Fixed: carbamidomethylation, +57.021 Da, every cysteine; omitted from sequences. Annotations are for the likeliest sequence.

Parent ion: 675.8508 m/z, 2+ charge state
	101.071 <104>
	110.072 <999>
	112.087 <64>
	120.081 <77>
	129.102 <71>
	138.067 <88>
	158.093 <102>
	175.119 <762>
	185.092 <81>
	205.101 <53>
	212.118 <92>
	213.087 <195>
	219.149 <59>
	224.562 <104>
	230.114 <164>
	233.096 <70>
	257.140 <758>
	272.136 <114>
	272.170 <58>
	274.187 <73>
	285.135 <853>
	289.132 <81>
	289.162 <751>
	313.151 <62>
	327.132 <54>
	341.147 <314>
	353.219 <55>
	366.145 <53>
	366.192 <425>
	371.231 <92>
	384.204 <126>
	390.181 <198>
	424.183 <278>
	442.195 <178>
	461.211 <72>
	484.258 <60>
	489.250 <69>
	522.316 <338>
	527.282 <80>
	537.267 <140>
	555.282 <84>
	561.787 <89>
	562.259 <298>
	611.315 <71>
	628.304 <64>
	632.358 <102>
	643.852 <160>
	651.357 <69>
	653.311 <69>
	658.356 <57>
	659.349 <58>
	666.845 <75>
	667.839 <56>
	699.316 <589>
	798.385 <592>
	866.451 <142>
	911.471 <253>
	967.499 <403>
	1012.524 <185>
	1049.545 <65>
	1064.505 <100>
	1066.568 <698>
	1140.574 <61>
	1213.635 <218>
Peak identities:
y1 +R: 175.119
y4 +PIH: 522.316
y5 +E: 651.357
y7 +SQ: 866.451
y8 +T: 967.499
y8^2: 484.258
y9 +V: 1066.568
y10 +F: 1213.635
b2 +HF: 285.135
b3 +V: 384.204
y1-NH3: 158.093
y9-NH3: 1049.545
b3-H2O: 366.192
a2: 257.140
parent-H2O^2: 666.845
internal SQEP: 442.195
imm(Q): 101.071
imm(H): 110.072
imm(R-NH3): 112.087
imm(F): 120.081
Likeliest peptide: HFVTSQEPIHR [99%]
Calculated mass: 1349.6840 Da | Error: +2.2 ppm | Matched intensity: 50% | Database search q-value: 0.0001 | From protein: Uricase (pucL, A0ABY6IEH8) | Location: 86-96 | Taxon: Streptomyces peucetius | Measured neutral mass: 1349.687 Da

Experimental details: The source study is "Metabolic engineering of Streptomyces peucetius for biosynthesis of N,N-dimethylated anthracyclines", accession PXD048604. The material is from Streptomyces peucetius subsp. caesius. The protease here was trypsin. Spectra were recorded on Q Exactive HF using HCD fragmentation.